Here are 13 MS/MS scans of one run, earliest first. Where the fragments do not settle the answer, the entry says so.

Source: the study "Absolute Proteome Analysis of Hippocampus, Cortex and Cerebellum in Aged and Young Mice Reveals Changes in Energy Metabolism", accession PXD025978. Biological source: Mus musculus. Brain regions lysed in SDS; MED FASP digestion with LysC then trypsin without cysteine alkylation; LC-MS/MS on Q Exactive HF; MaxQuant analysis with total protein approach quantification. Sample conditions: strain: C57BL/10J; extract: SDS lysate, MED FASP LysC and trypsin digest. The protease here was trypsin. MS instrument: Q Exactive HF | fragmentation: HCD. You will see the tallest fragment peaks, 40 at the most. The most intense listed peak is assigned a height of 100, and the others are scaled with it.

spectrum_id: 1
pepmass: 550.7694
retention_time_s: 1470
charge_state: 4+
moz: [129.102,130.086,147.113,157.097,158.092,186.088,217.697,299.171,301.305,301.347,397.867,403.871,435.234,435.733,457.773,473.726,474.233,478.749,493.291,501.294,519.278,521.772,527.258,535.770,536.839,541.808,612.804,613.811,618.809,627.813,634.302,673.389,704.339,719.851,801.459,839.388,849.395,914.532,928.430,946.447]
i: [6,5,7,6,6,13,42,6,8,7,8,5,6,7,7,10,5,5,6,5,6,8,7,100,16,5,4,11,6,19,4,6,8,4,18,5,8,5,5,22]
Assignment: RDALREQSNPSPSQDTDGVK [probable, 90%]
Modifications: none
Elemental formula: C88H146N30O36
Theoretical neutral mass: 2199.0516 Da
Species: Mus musculus
Interpreted peaks: 147.113 is y1; 519.278 is y5; 634.302 is y6; 849.395 is y8; 946.447 is y9; 473.726 is y9++; 435.234 is b7++; 478.749 is b8++; 535.770 is b9++; 627.813 is b11++; 719.851 is b13++; 129.102 is y1-H2O; 130.086 is y1-NH3; 928.430 is y9-H2O; 527.258 is b9-NH3++; 618.809 is b11-H2O++; 157.097 is int. GV

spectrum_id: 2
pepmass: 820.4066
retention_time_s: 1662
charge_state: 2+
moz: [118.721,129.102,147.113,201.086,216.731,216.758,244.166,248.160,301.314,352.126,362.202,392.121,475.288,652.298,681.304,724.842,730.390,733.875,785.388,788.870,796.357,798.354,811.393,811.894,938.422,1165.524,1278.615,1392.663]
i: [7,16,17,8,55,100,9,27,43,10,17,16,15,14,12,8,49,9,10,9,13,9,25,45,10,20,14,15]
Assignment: SSSFSRSGPGSQLNTK [probable, 90%]
Modifications: none
Elemental formula: C67H110N22O26
Theoretical neutral mass: 1638.7962 Da
Species: Mus musculus
Interpreted peaks: 147.113 is y1; 248.160 is y2; 362.202 is y3; 475.288 is y4; 652.298 is b6; 796.357 is b8; 1165.524 is b12; 1278.615 is b13; 1392.663 is b14; 129.102 is y1-H2O; 811.393 is precursor-H2O++; 811.894 is precursor-NH3++

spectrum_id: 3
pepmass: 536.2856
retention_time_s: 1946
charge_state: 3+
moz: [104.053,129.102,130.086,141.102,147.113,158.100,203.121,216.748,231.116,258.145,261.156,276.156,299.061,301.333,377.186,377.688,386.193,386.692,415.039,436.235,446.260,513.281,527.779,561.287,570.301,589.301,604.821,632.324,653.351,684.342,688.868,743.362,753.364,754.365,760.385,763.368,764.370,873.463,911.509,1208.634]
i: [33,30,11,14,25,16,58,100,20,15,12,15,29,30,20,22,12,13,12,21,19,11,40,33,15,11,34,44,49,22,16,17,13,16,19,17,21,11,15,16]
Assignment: MVAPPAEPARQQPSK [probable, 90%]
Modifications: none
Elemental formula: C69H115N21O21S
Theoretical neutral mass: 1605.8297 Da
Species: Mus musculus
Interpreted peaks: 147.113 is y1; 911.509 is y8; 1208.634 is y11; 604.821 is y11++; 653.351 is y12++; 688.868 is y13++; 231.116 is b2; 129.102 is y1-H2O; 130.086 is y1-NH3; 203.121 is a2; 104.053 is immonium M

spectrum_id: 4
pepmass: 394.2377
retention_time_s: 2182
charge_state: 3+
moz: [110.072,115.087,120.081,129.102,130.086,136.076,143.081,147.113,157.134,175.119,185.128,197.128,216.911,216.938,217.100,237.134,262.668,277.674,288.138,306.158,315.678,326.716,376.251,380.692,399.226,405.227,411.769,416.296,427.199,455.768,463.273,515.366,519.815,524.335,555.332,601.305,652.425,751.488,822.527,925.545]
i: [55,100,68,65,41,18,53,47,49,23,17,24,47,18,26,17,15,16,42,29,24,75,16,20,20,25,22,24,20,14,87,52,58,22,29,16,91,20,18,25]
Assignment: AALCAVHVIRK [secure, 99%]
Modifications: none
Elemental formula: C52H93N17O12S
Theoretical neutral mass: 1179.6910 Da
Species: Mus musculus
Interpreted peaks: 147.113 is y1; 416.296 is y3; 515.366 is y4; 652.425 is y5; 326.716 is y5++; 751.488 is y6; 376.251 is y6++; 822.527 is y7; 411.769 is y7++; 925.545 is y8; 463.273 is y8++; 519.815 is y9++; 555.332 is y10++; 143.081 is b2; 129.102 is y1-H2O; 130.086 is y1-NH3; 115.087 is a2; 157.134 is int. AL-CO; 185.128 is int. AL; 217.100 is int. LC; 237.134 is int. VH; 288.138 is int. ALC; 110.072 is immonium H

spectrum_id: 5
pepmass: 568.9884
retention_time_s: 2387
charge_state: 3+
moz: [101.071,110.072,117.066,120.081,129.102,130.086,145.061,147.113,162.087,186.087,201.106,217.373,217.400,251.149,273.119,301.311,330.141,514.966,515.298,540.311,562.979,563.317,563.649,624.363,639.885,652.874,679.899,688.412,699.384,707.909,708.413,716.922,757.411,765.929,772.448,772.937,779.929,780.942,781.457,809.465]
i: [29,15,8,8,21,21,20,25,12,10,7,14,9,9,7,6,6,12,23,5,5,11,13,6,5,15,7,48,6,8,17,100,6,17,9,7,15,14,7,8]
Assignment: SGQGPGSRAPSPRLPIK [probable, 90%]
Modifications: none
Elemental formula: C73H125N25O22
Theoretical neutral mass: 1703.9431 Da
Species: Mus musculus
Interpreted peaks: 147.113 is y1; 639.885 is y12++; 688.412 is y13++; 716.922 is y14++; 809.465 is y16++; 145.061 is b2; 273.119 is b3; 330.141 is b4; 779.929 is b16++; 129.102 is y1-H2O; 130.086 is y1-NH3; 679.899 is y13-NH3++; 708.413 is y14-NH3++; 117.066 is a2; 562.979 is precursor-H2O+++; 563.317 is precursor-NH3+++; 186.087 is int. GQ; 101.071 is immonium Q; 563.649 is precursor-NH3+++ 13C

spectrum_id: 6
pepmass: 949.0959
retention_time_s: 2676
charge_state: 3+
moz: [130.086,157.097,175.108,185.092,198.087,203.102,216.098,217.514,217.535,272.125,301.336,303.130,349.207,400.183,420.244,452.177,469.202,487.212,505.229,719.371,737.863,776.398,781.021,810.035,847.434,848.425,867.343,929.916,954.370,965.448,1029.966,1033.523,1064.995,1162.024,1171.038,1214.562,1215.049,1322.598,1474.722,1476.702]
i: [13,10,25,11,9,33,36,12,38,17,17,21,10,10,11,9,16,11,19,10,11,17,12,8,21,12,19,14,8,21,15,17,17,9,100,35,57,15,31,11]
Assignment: TTSQSPDAQASCGHPQTDSVAGPAMATTK [probable, 90%]
Modifications: none
Elemental formula: C114H185N35O46S2
Theoretical neutral mass: 2844.2654 Da
Species: Mus musculus
Interpreted peaks: 349.207 is y3; 175.108 is y3++; 420.244 is y4; 719.371 is y7; 776.398 is y8; 847.434 is y9; 1033.523 is y11; 1474.722 is y15; 737.863 is y15++; 929.916 is y19++; 965.448 is y20++; 1064.995 is y22++; 1171.038 is y24++; 1214.562 is y25++; 203.102 is b2; 505.229 is b5; 130.086 is y1-NH3; 1162.024 is y24-H2O++; 185.092 is b2-H2O; 272.125 is b3-H2O; 400.183 is b4-H2O; 487.212 is b5-H2O; 198.087 is int. SQ-H2O; 216.098 is int. SQ; 303.130 is int. SQS

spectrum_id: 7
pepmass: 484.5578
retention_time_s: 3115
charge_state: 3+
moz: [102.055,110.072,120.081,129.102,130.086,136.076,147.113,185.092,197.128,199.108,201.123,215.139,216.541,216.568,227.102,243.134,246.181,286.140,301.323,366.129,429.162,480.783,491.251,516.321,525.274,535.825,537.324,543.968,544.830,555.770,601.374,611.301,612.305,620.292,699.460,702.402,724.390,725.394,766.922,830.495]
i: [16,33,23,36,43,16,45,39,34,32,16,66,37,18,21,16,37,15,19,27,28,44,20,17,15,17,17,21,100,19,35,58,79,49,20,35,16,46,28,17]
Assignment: DPEELRNYMER [probable, 90%]
Modifications: none
Elemental formula: C60H94N18O22S
Theoretical neutral mass: 1450.6511 Da
Species: Mus musculus
Interpreted peaks: 491.251 is y7++; 555.770 is y8++; 620.292 is y9++; 185.092 is a2; 102.055 is immonium E; 136.076 is immonium Y

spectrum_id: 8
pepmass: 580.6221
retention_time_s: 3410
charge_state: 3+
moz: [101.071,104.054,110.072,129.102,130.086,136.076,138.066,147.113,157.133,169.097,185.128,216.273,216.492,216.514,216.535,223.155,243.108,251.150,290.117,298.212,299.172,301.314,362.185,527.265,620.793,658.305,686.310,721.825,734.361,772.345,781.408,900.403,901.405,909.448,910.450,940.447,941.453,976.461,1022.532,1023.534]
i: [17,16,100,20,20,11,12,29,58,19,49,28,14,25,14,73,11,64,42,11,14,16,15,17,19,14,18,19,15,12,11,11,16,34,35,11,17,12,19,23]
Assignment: ALLAMYTNQAEQCRK [secure, 99%]
Modifications: none
Elemental formula: C73H122N22O23S2
Theoretical neutral mass: 1738.8495 Da
Species: Mus musculus
Interpreted peaks: 147.113 is y1; 734.361 is y6; 976.461 is y8; 620.793 is y10++; 686.310 is y11++; 721.825 is y12++; 185.128 is b2; 298.212 is b3; 129.102 is y1-H2O; 130.086 is y1-NH3; 157.133 is a2; 101.071 is immonium Q; 104.054 is immonium M; 136.076 is immonium Y
Probably mixed in: HLEFMNQLK/2 at m/z 580.30, with 251.150 is b2; 527.265 is b4; 658.305 is b5; 772.345 is b6; 900.403 is b7; 909.448 is y7; 1022.532 is y8

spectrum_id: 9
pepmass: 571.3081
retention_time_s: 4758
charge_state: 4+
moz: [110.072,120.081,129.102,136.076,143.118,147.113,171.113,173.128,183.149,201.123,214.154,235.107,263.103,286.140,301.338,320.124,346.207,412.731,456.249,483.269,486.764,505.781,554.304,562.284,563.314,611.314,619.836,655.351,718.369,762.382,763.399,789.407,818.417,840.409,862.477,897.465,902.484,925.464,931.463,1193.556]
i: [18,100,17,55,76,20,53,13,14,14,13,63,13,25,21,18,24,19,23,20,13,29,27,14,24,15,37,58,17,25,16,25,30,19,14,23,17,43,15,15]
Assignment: RPLSIQDSFVEVSPVCPRPR [probable, 90%]
Modifications: none
Elemental formula: C100H164N30O29S
Theoretical neutral mass: 2281.2001 Da
Species: Mus musculus
Interpreted peaks: 412.731 is y7++; 456.249 is y8++; 505.781 is y9++; 619.836 is y11++; 120.081 is immonium F
Probably mixed in: VADFGLSRLMTGDTYTAHAGAK/4 at m/z 571.29, with 147.113 is y1; 171.113 is b2; 286.140 is b3; 346.207 is y4; 483.269 is y5; 554.304 is y6; 655.351 is y7; 818.417 is y8

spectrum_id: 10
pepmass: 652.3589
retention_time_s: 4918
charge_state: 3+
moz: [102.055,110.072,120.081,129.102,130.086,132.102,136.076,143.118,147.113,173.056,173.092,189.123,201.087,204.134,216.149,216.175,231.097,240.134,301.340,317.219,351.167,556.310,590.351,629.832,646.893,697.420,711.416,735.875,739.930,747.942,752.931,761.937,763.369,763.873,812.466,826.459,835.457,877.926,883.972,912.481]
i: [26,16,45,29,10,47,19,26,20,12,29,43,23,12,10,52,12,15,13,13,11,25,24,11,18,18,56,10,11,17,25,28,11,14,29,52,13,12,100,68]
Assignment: VNVLRRQLAELETEDGL [probable, 90%]
Modifications: none
Elemental formula: C83H143N25O29
Theoretical neutral mass: 1954.0484 Da
Species: Mus musculus
Interpreted peaks: 132.102 is y1; 189.123 is y2; 590.351 is b10++; 646.893 is b11++; 711.416 is b12++; 761.937 is b13++; 826.459 is b14++; 883.972 is b15++; 912.481 is b16++; 752.931 is b13-H2O++; 173.056 is int. DG; 173.092 is int. AE-CO; 201.087 is int. AE; 231.097 is int. ET; 102.055 is immonium E

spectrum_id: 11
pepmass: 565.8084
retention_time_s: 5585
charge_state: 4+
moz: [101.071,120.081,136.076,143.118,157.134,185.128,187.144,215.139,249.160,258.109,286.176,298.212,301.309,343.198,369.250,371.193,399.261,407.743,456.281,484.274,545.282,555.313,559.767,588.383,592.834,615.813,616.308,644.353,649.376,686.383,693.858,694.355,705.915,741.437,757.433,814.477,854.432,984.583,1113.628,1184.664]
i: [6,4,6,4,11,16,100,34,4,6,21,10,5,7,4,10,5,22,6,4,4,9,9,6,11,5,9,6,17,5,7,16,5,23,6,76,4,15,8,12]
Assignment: QPTHESRIGELVGVLVNHFK [uncertain, 60%]
Interpreted peaks: 545.282 is y4; 644.353 is y5; 757.433 is y6; 286.176 is y7+++; 484.274 is y17++++; 559.767 is b10-NH3++; 615.813 is b11-H2O++; 616.308 is b11-NH3++; 693.858 is b13-H2O++; 694.355 is b13-NH3++; 101.071 is a1; 120.081 is immonium F
Probably mixed in: TIAIIAEGIPEALTRK/3 at m/z 566.00, with 215.139 is b2; 399.261 is b4; 588.383 is y5; 814.477 is y7; 984.583 is y9; 1113.628 is y10; 1184.664 is y11

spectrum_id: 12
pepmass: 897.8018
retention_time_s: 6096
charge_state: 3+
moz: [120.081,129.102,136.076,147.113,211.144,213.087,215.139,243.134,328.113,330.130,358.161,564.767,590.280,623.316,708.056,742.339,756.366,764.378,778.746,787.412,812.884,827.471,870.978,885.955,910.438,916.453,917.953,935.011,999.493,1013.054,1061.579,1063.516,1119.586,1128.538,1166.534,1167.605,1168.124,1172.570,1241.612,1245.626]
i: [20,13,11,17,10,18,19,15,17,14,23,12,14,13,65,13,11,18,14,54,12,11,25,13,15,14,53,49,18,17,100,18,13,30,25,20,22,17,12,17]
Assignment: LEDPDPGVQSAAVNVICELARRNPK [probable, 90%]
Modifications: none
Elemental formula: C114H191N35O38S
Theoretical neutral mass: 2690.3810 Da
Species: Mus musculus
Interpreted peaks: 147.113 is y1; 827.471 is y15++; 870.978 is y16++; 935.011 is y17++; 1013.054 is y19++; 1061.579 is y20++; 778.746 is y22+++; 243.134 is b2; 358.161 is b3; 1167.605 is b22++; 129.102 is y1-H2O; 215.139 is a2; 328.113 is int. DPD
Probably mixed in: AYHEQLSVAEITNACFEPANQMVK/3 at m/z 898.43, with 787.412 is y7; 916.453 is y8; 999.493 is b9; 1128.538 is b10; 1166.534 is y10; 1241.612 is b11

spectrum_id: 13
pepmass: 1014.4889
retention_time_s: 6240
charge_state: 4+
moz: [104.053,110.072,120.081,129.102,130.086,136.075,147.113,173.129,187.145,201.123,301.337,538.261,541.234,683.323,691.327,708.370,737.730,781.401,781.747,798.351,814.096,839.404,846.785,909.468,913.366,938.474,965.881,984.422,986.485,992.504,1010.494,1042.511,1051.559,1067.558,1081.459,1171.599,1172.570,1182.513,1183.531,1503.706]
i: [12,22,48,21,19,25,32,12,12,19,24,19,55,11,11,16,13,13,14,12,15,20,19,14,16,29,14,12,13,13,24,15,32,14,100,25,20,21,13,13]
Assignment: TIDAHGLMVLPGGVDVHTRLQMPVM(ox)GMTPADDFCQGTK [uncertain, 50%] or TIDAHGLMVLPGGVDVHTRLQMPVMGM(ox)TPADDFCQGTK [outside chance, 25%] or TIDAHGLMVLPGGVDVHTRLQM(ox)PVMGMTPADDFCQGTK [outside chance, 10%]
The peaks do not settle the modification site.
Species: Mus musculus
Interpreted peaks, taking the likeliest candidate: 147.113 is y1; 683.323 is y6; 798.351 is y7; 913.366 is y8; 984.422 is y9; 1081.459 is y10; 541.234 is y10++; 1182.513 is y11; 538.261 is b5; 708.370 is b7; 839.404 is b8; 938.474 is b9; 1051.559 is b10; 737.730 is b21+++; 1171.599 is b22++; 781.401 is b22+++; 846.785 is b24+++; 129.102 is y1-H2O; 130.086 is y1-NH3; 187.145 is a2; 104.053 is immonium M; 110.072 is immonium H; 120.081 is immonium F